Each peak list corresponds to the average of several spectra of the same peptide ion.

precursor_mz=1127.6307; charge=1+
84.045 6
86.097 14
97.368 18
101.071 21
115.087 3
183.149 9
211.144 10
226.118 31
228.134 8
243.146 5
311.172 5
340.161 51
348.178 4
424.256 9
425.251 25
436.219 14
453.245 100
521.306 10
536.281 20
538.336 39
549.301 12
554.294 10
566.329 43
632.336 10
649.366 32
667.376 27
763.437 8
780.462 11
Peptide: LPQNITLTEV
Confidence in the match: 99%
Modified residues: none
Molecular formula: C50H86N12O17
Theoretical neutral mass: 1126.6234 Da
Explained intensity: 83%
Backbone bonds with an ion: 5 of 9
Organism: Escherichia coli
Residues whose order the peaks leave open: L1-P2, Q3-N4, T8-V10
Labelled peaks:
| m/z | ion |
|---|---|
| 84.045 | imm. E-H2O |
| 86.097 | imm. L/I |
| 101.071 | imm. Q |
| 183.149 | a2 |
| 211.144 | b2 |
| 226.118 | internal-PQ |
| 228.134 | internal-NI |
| 340.161 | internal-PQN |
| 348.178 | y3 |
| 425.251 | a4 |
| 453.245 | b4 |
| 538.336 | a5 |
| 549.301 | b5-NH3 |
| 554.294 | internal-PQNIT |
| 566.329 | b5 |
| 649.366 | b6-H2O |
| 667.376 | b6 |
| 763.437 | b7-NH3 |
| 780.462 | b7 |

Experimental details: Material from Escherichia coli was analysed. The peptide ions were fragmented by HCD.